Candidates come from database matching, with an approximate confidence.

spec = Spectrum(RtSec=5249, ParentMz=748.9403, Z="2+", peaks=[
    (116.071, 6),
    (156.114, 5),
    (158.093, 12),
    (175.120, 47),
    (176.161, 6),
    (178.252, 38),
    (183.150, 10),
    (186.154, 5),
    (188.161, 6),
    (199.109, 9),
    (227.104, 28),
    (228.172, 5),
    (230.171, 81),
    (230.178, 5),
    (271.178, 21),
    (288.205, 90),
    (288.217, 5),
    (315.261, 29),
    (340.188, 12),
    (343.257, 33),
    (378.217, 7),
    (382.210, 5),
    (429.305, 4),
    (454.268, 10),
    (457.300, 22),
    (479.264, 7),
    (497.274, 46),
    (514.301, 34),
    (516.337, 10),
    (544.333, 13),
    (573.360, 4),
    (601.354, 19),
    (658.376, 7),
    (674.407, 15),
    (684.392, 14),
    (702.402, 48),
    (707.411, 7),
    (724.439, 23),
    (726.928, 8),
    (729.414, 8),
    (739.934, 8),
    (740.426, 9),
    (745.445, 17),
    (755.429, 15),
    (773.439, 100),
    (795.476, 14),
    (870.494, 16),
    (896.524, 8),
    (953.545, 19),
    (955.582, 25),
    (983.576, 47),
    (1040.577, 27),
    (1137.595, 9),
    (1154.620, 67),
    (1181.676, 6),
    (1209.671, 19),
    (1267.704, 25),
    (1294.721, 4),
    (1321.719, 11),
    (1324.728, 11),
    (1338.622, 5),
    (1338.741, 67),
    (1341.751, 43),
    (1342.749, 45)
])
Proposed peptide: [TMT6plex]-LNSGTAPIPELR
Est. probability: 99%
Competing matches: n/a
PTMs: a TMT 6/10/11-plex tag on the N-terminus
Theoretical neutral mass: 1495.8561 Da
Error: +6.6 ppm
Share of listed intensity explained: 75%
Bonds covered: 10 of 11
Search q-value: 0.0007
Protein: 5-methylthioadenosine/S-adenosylhomocysteine deaminase (mtaD, B8FRL9)
Position in protein: 278-289
Protein's organism: Desulfitobacterium hafniense
Order not fixed by the main ion series: P9-E10
What each peak is: 175.120 = y1, 288.205 = y2, 514.301 = y4, 724.439 = y6, 795.476 = y7, 896.524 = y8, 953.545 = y9, 1040.577 = y10, 1154.620 = y11, 343.257 = b1, 457.300 = b2, 544.333 = b3, 601.354 = b4, 702.402 = b5, 773.439 = b6, 870.494 = b7, 983.576 = b8, 1209.671 = b10, 158.093 = y1-NH3, 271.178 = y2-NH3, 497.274 = y4-NH3, 707.411 = y6-NH3, 1137.595 = y11-NH3, 684.392 = b5-H2O, 755.429 = b6-H2O, 315.261 = a1, 429.305 = a2, 516.337 = a3, 573.360 = a4, 674.407 = a5, 745.445 = a6, 955.582 = a8, 1181.676 = a10, 739.934 = prec-H2O^2, 740.426 = prec-NH3^2, 199.109 = int(PE-CO), 227.104 = int(PE), 340.188 = int(IPE), 230.171 = cleaved tag

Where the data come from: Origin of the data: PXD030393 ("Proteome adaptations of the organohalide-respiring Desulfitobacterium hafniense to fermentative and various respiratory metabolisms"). The biological source of the sample is Desulfitobacterium hafniense DCB-2. Sample conditions: strain: DCB-2; material: cells; extract: OFF-Gel peptide fraction; fraction: 08. Protein cleavage by trypsin. Tandem mass spectra were obtained on Orbitrap Fusion Lumos by means of HCD fragmentation.